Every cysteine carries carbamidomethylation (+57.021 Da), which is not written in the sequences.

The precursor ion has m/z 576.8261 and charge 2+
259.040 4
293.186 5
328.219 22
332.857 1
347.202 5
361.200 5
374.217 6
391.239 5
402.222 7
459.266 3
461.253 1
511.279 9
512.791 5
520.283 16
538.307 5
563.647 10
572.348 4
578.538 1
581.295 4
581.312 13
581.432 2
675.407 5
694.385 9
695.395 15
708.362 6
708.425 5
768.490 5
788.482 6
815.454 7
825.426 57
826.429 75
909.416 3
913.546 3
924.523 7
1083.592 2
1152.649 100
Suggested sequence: LK[+86.0368]MLYAATR
Estimated probability: 0.90
Modifications: hydroxyisobutyrylation on K2 | Calculated mass: 1151.6373 Da | Precursor mass error: +0.3 ppm | Bond coverage: 5 of 8 | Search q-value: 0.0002 | Source protein: Twinfilin-2 (Twf2, Q9Z0P5) | Residues: 97-105 | Measured neutral mass: 1151.638 Da
Interpreted peaks: 347.202 -> y3 +ATR, 581.312 -> y5 +YA, 694.385 -> y6 +L, 825.426 -> y7 +M, 520.283 -> y8(2+) +K[+86.0368], 328.219 -> b2 +LK[+86.0368], 459.266 -> b3 +M, 572.348 -> b4 +L, 511.279 -> y8-18(2+), 1152.649 -> precursor

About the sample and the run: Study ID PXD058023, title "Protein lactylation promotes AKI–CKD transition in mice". The sample derives from Mus musculus. Sample conditions: material: kidney. Enzyme used for proteolysis: trypsin. The data come from timsTOF Pro. These are deconvoluted peaks, so an ion of higher charge, the precursor included, can appear at its 1+ m/z.